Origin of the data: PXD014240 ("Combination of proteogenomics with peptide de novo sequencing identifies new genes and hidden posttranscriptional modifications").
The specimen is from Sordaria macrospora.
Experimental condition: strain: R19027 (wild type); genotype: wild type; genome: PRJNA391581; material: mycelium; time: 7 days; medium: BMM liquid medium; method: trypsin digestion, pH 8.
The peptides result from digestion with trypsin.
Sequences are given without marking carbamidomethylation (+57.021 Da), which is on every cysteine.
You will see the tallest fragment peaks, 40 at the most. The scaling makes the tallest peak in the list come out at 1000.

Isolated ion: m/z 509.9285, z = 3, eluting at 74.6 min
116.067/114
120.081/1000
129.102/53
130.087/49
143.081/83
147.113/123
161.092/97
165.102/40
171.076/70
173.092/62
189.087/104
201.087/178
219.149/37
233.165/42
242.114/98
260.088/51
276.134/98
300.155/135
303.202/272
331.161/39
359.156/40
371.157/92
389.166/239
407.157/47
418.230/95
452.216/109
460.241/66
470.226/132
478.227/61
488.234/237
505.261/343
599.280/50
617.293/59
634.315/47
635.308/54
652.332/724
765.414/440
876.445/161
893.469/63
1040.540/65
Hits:
- STAEVFQLFSDGVK	99%
Modifications: none | Precursor mass error: +1.3 ppm | Explained intensity: 90% | Backbone bonds with an ion: 10 of 13 | Protein match: FAD dependent oxidoreductase domain-containing protein (SMACR_02862, A0A8S8ZS38) | Position in protein: 201-214 | Species: Sordaria macrospora
Peak assignments:
F immonium 120.081
y1-H2O 129.102
y1-NH3 130.087
y1 147.113
a2 161.092
b2-H2O 171.076
int. TA 173.092
b2 189.087
int. AE 201.087
b3-H2O 242.114
int. SDG 260.088
int. FQ 276.134
int. AEV 300.155
y3 303.202
int. SDGV 359.156
b4-H2O 371.157
b4 389.166
int. FSDG 407.157
y4 418.230
a5 460.241
b5-H2O 470.226
b5 488.234
y5 505.261
b6-H2O 617.293
y6-H2O 634.315
b6 635.308
y6 652.332
y7 765.414
b8 876.445
y8 893.469
y9 1040.540